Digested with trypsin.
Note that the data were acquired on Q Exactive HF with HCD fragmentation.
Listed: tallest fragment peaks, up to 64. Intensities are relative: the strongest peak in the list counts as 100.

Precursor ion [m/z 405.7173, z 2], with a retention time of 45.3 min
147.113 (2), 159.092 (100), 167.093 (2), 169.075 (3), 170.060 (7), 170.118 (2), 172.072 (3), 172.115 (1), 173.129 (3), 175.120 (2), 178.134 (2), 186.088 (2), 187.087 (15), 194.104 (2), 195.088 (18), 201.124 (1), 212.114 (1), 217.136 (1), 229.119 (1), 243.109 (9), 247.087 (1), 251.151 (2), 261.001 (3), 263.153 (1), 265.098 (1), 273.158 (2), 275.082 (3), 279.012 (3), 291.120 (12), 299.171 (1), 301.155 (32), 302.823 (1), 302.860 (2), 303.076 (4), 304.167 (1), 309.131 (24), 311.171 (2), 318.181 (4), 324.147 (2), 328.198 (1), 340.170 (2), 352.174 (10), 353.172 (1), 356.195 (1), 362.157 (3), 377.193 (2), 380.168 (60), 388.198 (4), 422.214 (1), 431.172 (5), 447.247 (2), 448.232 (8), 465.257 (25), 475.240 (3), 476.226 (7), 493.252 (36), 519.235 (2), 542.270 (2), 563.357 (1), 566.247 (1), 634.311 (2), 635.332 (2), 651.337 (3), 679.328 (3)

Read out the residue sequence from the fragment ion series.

The neutral mass of the precursor (m/z 405.7173, 2+) is 809.420 Da.

b ladder, read from the N-terminal end, beginning with a proton (1.007):
b2 195.088: +194.081 = a mass that would fit G + H
b3 309.131: +114.043 = N
b4 380.168: +71.037 = A
b5 493.252: +113.084 = L/I
b6 679.328: +186.076 = W
Whole peptide (MH+, less water) minus the last b ion: 113.09 = L/I

Sequence with mass gaps: <gap 194.081>NALWL. Leu and Ile weigh the same, so both are written L.

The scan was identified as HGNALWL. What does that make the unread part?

HG weighs 194.080, for the gap of 194.081.
The whole peptide comes to 809.418 Da, against 809.420 measured.

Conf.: strong
Ion assignments: 159.092: immonium W, 167.093: a2+, 172.072: GN internal, 186.088: NA internal, 195.088: b2+, 243.109: GNA internal, 291.120: b3-H2O+, 299.171: NAL internal, 309.131: b3+, 318.181: y2+, 340.170: b6++, 352.174: a4+, 356.195: GNAL internal, 362.157: b4-H2O+, 380.168: b4+, 465.257: a5+, 475.240: b5-H2O+, 476.226: b5-NH3+, 493.252: b5+, 651.337: a6+, 679.328: b6+